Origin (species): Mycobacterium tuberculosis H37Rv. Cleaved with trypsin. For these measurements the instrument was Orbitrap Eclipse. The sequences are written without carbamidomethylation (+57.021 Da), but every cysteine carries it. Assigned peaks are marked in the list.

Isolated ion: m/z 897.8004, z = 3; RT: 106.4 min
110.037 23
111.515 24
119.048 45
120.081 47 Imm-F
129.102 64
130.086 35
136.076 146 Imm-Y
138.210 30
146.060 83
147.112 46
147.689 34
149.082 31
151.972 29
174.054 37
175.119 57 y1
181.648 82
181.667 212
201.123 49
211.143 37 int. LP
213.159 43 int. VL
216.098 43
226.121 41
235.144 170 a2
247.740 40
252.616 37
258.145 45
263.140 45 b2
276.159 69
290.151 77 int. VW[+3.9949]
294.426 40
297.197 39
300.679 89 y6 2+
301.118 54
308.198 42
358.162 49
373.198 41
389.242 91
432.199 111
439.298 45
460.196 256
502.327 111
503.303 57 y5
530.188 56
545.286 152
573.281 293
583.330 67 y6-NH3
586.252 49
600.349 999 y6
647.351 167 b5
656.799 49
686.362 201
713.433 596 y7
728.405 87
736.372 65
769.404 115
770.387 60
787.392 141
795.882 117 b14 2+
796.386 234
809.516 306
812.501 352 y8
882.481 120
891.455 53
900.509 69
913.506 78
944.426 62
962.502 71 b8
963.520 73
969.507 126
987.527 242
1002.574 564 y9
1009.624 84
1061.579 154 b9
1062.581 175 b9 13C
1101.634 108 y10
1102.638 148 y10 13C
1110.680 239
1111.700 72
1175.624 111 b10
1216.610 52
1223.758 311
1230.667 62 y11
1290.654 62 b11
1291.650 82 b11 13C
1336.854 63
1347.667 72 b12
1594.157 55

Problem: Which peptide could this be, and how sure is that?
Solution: YVDLRPFAVNDGNEVW[+3.9949]VLPGGLTR
Estimated confidence: 90%

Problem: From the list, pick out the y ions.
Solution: y1, y5, y6, y7, y8, y9, y10 and y11.

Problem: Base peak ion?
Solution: The annotation at m/z 600.349 is y6, which stands for the last 6 residues (PGGLTR), charge 1+.

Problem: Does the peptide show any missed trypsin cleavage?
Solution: No missed sites.